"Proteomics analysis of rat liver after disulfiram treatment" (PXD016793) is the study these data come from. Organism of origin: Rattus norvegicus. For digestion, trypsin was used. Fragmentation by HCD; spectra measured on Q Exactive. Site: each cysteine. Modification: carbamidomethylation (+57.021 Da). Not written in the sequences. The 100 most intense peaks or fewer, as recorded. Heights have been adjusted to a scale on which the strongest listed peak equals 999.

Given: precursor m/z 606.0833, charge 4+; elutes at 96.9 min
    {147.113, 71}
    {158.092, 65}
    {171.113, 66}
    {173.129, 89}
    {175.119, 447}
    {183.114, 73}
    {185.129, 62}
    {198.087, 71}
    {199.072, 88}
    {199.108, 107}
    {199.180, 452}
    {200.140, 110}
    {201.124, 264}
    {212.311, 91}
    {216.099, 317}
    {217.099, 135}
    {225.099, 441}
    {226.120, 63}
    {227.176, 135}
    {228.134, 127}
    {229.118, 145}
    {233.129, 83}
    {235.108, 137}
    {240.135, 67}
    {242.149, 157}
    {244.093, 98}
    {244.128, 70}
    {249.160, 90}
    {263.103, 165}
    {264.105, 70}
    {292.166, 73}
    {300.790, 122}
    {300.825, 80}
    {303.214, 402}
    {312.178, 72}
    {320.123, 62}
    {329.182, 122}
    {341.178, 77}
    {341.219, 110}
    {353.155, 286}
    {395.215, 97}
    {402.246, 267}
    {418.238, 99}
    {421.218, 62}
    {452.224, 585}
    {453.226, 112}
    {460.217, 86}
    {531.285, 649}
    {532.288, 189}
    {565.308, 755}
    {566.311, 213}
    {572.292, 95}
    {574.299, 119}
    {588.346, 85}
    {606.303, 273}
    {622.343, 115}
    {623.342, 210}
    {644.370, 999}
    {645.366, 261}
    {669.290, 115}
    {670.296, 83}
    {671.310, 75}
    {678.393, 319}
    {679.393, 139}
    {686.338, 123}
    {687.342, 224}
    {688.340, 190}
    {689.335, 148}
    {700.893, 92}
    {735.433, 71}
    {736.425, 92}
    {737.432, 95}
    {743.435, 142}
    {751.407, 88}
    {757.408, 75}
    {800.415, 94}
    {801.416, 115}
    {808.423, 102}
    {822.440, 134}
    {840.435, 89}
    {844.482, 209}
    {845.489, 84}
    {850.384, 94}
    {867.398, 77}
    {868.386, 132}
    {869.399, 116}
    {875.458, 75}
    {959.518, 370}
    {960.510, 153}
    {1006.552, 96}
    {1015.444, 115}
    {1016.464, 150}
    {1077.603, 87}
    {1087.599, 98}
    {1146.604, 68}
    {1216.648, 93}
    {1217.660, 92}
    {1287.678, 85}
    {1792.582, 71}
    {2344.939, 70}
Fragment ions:
ion	m/z
y1-NH3	158.092
internal TV-CO	173.129
y1	175.119
internal TV-H2O	183.114
internal LA	185.129
internal QS-H2O	198.087
internal LL-CO	199.180
internal QV-CO	200.140
internal TV	201.124
internal QS	216.099
b2	225.099
internal LL	227.176
internal QV	228.134
internal LQ	242.149
internal EN	244.093
internal KD	244.128
internal LQS	329.182
internal QVL	341.219
b3	353.155
b7-NH3++	395.215
y3	402.246
b4	452.224
b4 isotope	453.226
y4	531.285
y4 isotope	532.288
b5	565.308
b5 isotope	566.311
y5	644.370
b6	678.393
b6 isotope	679.393
y12++	700.893
y6	743.435
y14++	808.423
y7	844.482
y7 isotope	845.489
b8-H2O	875.458
y8	959.518
y9	1087.599
y10	1216.648
y10 isotope	1217.660
y11	1287.678
Peptide matches: {"SHQVLLQSQLAEKDTVIENLR": "99%"}
Modifications: none; Calculated monoisotopic mass: 2420.3023 Da; Precursor error: +0.7 ppm; Matched intensity: 58%; Taxon: Rattus norvegicus